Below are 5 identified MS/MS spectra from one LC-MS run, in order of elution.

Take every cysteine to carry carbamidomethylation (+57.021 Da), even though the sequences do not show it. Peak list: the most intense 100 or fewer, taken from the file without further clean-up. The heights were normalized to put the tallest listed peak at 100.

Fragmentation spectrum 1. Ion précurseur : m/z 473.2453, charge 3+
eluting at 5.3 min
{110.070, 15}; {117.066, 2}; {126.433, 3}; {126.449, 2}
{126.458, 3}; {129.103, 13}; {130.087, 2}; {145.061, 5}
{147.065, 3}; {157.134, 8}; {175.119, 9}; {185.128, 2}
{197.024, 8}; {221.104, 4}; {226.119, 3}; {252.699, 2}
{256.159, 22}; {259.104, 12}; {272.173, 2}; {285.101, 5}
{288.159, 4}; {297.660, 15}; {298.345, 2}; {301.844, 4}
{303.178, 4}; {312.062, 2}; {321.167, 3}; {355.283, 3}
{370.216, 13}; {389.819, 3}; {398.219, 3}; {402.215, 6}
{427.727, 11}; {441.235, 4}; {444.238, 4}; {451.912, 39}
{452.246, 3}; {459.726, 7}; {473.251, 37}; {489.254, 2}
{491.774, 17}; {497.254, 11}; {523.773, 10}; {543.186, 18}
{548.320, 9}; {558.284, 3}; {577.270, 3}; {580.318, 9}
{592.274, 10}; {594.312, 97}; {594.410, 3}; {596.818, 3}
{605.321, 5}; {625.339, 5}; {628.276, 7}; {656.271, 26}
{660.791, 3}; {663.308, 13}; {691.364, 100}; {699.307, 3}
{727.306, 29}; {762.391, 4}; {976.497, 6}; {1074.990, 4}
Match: SGNLKDVEM(ox)RPR [very likely]
Precursor mass error: -0.2 ppm
Backbone bonds with an ion: 9 of 11
From protein: BSD domain-containing protein (SMACR_04159, A0A8S8ZNY4)
Explained peaks: 117.066 a2; 145.061 b2; 175.119 y1; 256.159 y4-CH4SO²⁺; 259.104 b3; 272.173 y2; 288.159 y4²⁺; 370.216 y6-CH4SO²⁺; 402.215 y6²⁺; 427.727 y7-CH4SO²⁺; 444.238 y11³⁺; 451.912 prec-CH4SO³⁺; 452.246 prec-CH4SO³⁺ iso1; 459.726 y7²⁺; 491.774 y8-CH4SO²⁺; 523.773 y8²⁺; 548.320 y9-CH4SO²⁺; 558.284 y4-NH3; 580.318 y9²⁺
Further peaks fit a co-eluting peptide: HM(ox)EELAPPGHQR (3+), giving 285.101 b2; 303.178 y2; 543.186 b4; 594.312 y5; 656.271 b5; 691.364 y6; 727.306 b6

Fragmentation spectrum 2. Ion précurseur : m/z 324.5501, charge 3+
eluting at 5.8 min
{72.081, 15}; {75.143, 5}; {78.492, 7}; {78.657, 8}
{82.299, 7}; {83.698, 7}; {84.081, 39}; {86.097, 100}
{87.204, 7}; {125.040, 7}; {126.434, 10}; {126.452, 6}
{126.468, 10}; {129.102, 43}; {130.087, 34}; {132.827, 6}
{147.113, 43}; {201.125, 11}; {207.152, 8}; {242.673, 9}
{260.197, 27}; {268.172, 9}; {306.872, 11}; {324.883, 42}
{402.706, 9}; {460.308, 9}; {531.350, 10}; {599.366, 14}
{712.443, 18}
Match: RKGVASIIK [near certain]
Precursor mass error: -0.3 ppm
Backbone bonds with an ion: 5 of 8
From protein: Protein HGH1 homolog (SMACR_00897, A0A8S8ZRK9)
Explained peaks: 72.081 immonium V; 84.081 immonium K-NH3; 86.097 immonium L/I; 129.102 y1-H2O; 130.087 y1-NH3; 147.113 y1; 201.125 int. SI; 260.197 y2; 268.172 b2-NH3; 460.308 y4; 531.350 y5; 599.366 b6; 712.443 b7

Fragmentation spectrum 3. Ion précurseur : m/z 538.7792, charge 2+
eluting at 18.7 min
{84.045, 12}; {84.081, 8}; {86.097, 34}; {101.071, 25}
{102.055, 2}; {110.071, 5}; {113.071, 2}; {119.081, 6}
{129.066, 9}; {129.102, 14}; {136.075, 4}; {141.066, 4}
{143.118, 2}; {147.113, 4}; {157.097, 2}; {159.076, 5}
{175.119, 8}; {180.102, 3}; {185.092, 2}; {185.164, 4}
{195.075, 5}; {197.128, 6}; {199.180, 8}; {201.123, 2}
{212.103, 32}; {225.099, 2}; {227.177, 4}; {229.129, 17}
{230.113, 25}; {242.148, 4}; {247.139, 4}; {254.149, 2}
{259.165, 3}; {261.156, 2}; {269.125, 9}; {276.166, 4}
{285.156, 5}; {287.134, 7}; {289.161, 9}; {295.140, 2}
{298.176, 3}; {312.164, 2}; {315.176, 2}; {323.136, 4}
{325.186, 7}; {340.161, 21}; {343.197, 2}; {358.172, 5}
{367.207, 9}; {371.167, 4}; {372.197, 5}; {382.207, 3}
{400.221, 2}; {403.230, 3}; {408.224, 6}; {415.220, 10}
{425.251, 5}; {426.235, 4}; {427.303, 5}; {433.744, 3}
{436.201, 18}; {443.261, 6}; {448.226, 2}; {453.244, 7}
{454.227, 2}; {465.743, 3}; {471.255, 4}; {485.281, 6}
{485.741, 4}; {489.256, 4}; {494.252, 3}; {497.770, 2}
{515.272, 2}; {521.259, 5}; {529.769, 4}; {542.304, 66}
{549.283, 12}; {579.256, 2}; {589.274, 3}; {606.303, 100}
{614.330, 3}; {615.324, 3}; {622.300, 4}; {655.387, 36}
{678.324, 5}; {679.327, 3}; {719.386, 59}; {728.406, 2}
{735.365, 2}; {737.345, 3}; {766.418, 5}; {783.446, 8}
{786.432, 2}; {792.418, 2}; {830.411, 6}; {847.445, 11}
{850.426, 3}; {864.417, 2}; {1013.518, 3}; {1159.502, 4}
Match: AGTQLGLM(ox)NR [near certain]
Precursor mass error: -0.5 ppm
Backbone bonds with an ion: 8 of 9
From protein: Peroxin-7 (SMACR_00888, A0A8S8ZPW1)
Explained peaks: 84.045 immonium Q-NH3; 86.097 immonium L/I; 101.071 a2; 129.066 b2; 141.066 int. GT-H2O; 159.076 int. GT; 175.119 y1; 212.103 b3-H2O; 230.113 b3; 242.148 int. QL; 269.125 int. GTQ-H2O; 287.134 int. GTQ; 289.161 y2; 295.140 y5-NH3²⁺; 325.186 int. TQL-H2O; 340.161 b4-H2O; 343.197 int. TQL; 358.172 b4; 372.197 y3-CH4SO; 400.221 int. GTQL; 436.201 y3; 443.261 a5; 453.244 b5-H2O; 454.227 b5-NH3; 465.743 y8-H2O²⁺; 471.255 b5; 485.281 y4-CH4SO; 494.252 y9-H2O²⁺; 529.769 prec-H2O²⁺; 542.304 y5-CH4SO; 549.283 y4; 589.274 y5-NH3; 606.303 y5; 655.387 y6-CH4SO; 719.386 y6; 783.446 y7-CH4SO; 830.411 y7-NH3; 847.445 y7

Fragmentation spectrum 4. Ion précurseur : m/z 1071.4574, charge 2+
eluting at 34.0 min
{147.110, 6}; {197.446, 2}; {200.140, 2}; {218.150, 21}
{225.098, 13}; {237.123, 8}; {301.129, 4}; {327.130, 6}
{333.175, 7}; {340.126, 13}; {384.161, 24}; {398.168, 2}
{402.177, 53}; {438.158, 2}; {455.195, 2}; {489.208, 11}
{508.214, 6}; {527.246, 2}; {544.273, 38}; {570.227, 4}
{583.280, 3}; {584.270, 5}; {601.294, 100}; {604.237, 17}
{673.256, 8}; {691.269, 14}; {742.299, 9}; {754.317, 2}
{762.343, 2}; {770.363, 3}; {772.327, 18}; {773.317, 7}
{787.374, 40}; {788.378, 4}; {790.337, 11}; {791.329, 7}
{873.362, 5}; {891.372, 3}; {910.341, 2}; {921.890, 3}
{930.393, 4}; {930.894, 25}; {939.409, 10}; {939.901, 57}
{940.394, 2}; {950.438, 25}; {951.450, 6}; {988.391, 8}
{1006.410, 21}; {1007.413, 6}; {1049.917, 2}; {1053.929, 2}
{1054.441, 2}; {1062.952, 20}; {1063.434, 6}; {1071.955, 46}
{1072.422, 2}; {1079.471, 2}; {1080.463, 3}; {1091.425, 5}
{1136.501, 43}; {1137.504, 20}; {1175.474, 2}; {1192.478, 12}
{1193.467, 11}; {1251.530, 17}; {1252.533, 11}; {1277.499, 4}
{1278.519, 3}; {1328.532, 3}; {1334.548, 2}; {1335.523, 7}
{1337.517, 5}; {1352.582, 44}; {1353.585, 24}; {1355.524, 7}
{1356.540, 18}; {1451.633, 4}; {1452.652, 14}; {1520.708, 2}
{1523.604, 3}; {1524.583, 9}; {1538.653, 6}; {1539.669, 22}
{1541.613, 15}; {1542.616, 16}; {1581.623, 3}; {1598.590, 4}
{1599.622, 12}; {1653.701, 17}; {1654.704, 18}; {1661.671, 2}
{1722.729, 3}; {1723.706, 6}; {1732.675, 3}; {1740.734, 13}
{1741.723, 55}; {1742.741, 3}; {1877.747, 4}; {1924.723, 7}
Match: TYHSDSVTDGEYWGPNDAK [near certain]
Precursor mass error: +1.3 ppm
Backbone bonds with an ion: 16 of 18
Explained peaks: 147.110 y1; 200.140 y2-H2O; 218.150 y2; 225.098 int. HS; 237.123 a2; 301.129 int. YH; 327.130 int. PND; 333.175 y3; 340.126 int. HSD; 384.161 b3-H2O; 398.168 int. PNDA; 402.177 b3; 489.208 b4; 527.246 y5-NH3; 544.273 y5; 583.280 y6-H2O; 584.270 y6-NH3; 601.294 y6; 604.237 b5; 673.256 b6-H2O; 691.269 b6; 762.343 a7; 772.327 b7-H2O; 787.374 y7; 788.378 y7 iso1; 790.337 b7; 873.362 b8-H2O; 891.372 b8; 930.393 y17-H2O²⁺; 930.894 y17-NH3²⁺; 939.409 y17²⁺; 950.438 y8; 951.450 y8 iso1; 988.391 b9-H2O; 1006.410 b9; 1007.413 b9 iso1; 1062.952 prec-NH3²⁺; 1063.434 b10; 1079.471 y9; 1136.501 y10; 1137.504 y10 iso1; 1192.478 b11; 1251.530 y11; 1252.533 y11 iso1; 1334.548 y12-H2O; 1337.517 b12-H2O; 1352.582 y12; 1353.585 y12 iso1; 1355.524 b12; 1451.633 y13; 1523.604 b13-H2O; 1538.653 y14; 1541.613 b13; 1542.616 b13 iso1; 1653.701 y15; 1654.704 y15 iso1; 1722.729 y16-H2O; 1723.706 y16-NH3; 1740.734 y16

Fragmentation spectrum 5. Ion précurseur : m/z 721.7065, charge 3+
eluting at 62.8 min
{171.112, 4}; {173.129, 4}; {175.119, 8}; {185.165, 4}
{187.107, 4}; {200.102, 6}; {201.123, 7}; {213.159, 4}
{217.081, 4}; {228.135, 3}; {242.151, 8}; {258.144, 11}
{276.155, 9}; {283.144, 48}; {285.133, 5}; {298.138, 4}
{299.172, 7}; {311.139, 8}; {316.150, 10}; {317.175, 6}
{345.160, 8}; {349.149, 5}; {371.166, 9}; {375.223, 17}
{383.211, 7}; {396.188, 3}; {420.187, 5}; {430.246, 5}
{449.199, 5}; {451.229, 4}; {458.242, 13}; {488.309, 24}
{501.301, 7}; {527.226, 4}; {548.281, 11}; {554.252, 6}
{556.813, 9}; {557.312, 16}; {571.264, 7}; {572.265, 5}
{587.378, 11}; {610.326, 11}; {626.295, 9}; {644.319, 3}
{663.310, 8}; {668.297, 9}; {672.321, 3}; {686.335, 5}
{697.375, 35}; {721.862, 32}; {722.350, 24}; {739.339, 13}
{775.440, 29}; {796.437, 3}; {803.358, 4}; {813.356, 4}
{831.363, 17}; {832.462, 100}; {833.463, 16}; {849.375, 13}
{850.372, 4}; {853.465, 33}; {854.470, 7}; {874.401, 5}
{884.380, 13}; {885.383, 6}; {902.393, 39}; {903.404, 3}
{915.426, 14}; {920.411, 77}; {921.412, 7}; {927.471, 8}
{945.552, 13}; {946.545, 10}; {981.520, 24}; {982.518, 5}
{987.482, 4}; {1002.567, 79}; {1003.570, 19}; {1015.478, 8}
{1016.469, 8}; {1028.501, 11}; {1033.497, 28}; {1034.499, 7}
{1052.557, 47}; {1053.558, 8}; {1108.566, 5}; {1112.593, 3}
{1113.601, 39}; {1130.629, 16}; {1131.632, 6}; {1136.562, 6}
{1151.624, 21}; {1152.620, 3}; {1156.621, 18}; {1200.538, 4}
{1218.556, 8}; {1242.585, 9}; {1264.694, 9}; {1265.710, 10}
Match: EGADKAGGYAIQGIGGMVLVEK [near certain]
Precursor mass error: -3.0 ppm
Backbone bonds with an ion: 12 of 21
From protein: Maf-like protein (SMACR_02861, A0A8S8ZX43)
Explained peaks: 171.112 int. GI; 185.165 int. VL-CO; 213.159 int. VL; 228.135 int. GIG; 242.151 int. IQ; 258.144 y2-H2O; 276.155 y2; 299.172 int. IQG; 345.160 int. GGMV; 349.149 int. AGGY; 375.223 y3; 488.309 y4; 556.813 y11-H2O²⁺; 587.378 y5; 668.297 b8-H2O; 686.335 b15-NH3²⁺; 775.440 y7; 796.437 y16²⁺; 831.363 b9-H2O; 832.462 y8; 833.463 y8 iso1; 849.375 b9; 850.372 b9 iso1; 920.411 b10; 921.412 b10 iso1; 945.552 y9; 1002.567 y10; 1003.570 y10 iso1; 1015.478 b11-H2O; 1016.469 b11-NH3; 1033.497 b11; 1034.499 b11 iso1; 1113.601 y11-NH3; 1130.629 y11; 1131.632 y11 iso1

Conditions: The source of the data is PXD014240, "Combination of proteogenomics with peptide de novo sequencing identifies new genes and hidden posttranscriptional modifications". Species sampled: Sordaria macrospora. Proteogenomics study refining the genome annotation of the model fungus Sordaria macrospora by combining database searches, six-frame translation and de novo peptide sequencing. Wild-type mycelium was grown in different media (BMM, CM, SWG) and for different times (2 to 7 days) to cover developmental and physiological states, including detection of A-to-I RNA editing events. Recorded for this sample: strain: R19027 (wild type); genotype: wild type; genome: PRJNA391581; material: mycelium; time: 7 days; medium: BMM liquid medium; method: trypsin digestion, pH 8. enzyme=trypsin.